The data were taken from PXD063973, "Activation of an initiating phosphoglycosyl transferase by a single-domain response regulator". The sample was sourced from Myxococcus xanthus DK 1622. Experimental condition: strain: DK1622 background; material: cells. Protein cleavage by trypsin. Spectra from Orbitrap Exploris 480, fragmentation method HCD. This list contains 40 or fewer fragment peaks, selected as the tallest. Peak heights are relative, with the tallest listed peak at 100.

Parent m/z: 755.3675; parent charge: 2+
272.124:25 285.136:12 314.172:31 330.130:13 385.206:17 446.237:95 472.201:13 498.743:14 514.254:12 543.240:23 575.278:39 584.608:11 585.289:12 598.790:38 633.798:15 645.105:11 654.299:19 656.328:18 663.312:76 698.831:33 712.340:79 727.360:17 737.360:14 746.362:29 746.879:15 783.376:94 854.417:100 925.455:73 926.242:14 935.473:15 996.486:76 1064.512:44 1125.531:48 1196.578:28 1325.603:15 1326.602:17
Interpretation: LAEAEAAAAHEPSSR - secure
Formula: C62H100N20O24 | Monoisotopic mass: 1508.7219 Da | Error: -1.0 ppm | Backbone bonds with an ion: 11 of 14 | Source protein: tRNA pseudouridine synthase D (truD, Q1D5D5) | Organism: Myxococcus xanthus | Residues the ladder does not order: P12-R15
Ion assignments:
272.124 25 AEA internal
285.136 12 unassigned
314.172 31 b3
330.130 13 EAE internal
385.206 17 b4
446.237 95 y4
472.201 13 unassigned
498.743 14 y10 2+
514.254 12 b5
543.240 23 unassigned
575.278 39 y5
584.608 11 unassigned
585.289 12 b6
598.790 38 y12 2+
633.798 15 unassigned
645.105 11 unassigned
654.299 19 y13-H2O 2+
656.328 18 b7
663.312 76 y13 2+
698.831 33 y14 2+
712.340 79 y6
727.360 17 b8
737.360 14 unassigned
746.362 29 p-H2O 2+
746.879 15 unassigned
783.376 94 y7
854.417 100 y8
925.455 73 y9
926.242 14 unassigned
935.473 15 b10
996.486 76 y10
1064.512 44 b11
1125.531 48 y11
1196.578 28 y12
1325.603 15 y13
1326.602 17 y13 isotope